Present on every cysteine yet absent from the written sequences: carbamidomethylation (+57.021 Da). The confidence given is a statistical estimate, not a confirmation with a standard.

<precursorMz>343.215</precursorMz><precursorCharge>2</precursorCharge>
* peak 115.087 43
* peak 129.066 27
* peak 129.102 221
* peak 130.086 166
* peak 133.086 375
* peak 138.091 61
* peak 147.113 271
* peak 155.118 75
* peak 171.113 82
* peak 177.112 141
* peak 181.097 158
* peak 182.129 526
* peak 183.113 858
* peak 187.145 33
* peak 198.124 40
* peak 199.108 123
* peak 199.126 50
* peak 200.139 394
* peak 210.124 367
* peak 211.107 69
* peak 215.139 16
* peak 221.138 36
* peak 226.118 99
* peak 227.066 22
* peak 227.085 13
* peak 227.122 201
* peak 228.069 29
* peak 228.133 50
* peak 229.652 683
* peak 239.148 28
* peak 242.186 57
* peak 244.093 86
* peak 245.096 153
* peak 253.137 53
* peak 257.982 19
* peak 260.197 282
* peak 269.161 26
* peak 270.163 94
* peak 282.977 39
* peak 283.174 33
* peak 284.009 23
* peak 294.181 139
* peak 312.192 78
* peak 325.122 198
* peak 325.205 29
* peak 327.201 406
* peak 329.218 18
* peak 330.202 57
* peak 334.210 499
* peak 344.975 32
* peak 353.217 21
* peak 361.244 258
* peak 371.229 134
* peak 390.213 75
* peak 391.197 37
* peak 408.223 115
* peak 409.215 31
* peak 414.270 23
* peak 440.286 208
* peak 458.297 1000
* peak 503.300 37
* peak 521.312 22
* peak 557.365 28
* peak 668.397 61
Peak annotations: 129.102 (y1-H2O); 130.086 (y1-NH3); 147.113 (y1); 171.113 (int(PT-CO)); 181.097 (int(PT-H2O)); 187.145 (int(TL-CO)); 199.108 (int(PT)); 200.139 (a2); 210.124 (b2-H2O); 211.107 (b2-NH3); 215.139 (int(TL)); 221.138 (y4-NH3^2); 228.133 (b2); 229.652 (y4^2); 242.186 (y2-H2O); 260.197 (y2); 294.181 (int(PTL-H2O)); 312.192 (int(PTL)); 334.210 (parent-H2O^2); 361.244 (y3); 408.223 (b4-H2O); 440.286 (y4-H2O); 458.297 (y4); 521.312 (b5-H2O); 557.365 (y5)
Possible sequences:
1) QVPTLK (0.95)
Mods: none | Chemical formula: C31H56N8O9 | Share of listed intensity explained: 56% | Observed mass: 684.415 Da | Order not fixed by the main ion series: none

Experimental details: Source species: Homo sapiens. Proteins were digested with trypsin. Fragmentation: HCD.